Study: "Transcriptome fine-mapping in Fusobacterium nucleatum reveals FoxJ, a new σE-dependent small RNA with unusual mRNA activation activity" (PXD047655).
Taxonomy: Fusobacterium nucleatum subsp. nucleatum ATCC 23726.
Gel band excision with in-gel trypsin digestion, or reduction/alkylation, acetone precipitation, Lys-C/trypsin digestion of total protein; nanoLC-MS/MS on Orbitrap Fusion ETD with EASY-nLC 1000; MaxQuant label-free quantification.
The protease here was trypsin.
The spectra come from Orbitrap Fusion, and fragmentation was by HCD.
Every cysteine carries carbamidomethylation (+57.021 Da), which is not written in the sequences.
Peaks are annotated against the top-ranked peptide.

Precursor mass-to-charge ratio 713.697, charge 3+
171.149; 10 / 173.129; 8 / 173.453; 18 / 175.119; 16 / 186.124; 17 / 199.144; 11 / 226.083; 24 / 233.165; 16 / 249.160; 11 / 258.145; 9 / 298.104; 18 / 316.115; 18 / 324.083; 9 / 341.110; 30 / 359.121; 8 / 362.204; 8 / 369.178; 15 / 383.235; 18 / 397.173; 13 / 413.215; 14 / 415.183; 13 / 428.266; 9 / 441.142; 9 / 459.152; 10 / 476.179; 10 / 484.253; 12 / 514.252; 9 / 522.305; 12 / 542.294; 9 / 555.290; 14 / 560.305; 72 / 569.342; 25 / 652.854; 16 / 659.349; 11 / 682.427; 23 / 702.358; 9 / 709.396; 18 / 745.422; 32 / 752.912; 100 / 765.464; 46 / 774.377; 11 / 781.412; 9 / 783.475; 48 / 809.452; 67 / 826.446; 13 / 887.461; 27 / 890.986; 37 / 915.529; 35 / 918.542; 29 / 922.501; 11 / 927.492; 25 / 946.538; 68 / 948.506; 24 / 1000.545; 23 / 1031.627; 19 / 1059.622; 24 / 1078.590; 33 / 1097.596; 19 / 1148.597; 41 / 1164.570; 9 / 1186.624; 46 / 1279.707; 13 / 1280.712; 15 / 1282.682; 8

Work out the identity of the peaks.
y1 (175.12); y4 (522.31); y8 (922.50); y10 (1148.60); y11++ (652.85); y12++ (709.40); y13++ (752.91); y14++ (809.45); y15++ (890.99); y16++ (948.51); b3 (359.12); b2-H2O (226.08); b3-H2O (341.11)

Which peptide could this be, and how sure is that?
ENDYLSIRPEIGTELAYR (prob. 0.99)
Probably co-isolated: RVEIALTYIYGIGKPTSQK/3 at m/z 713.07, with y3 (362.20); y5 (560.31); b5 (569.34); b6 (682.43); y7 (745.42); b7 (783.48); y9 (915.53); b8 (946.54); b9 (1059.62); y10 (1078.59); b11 (1279.71)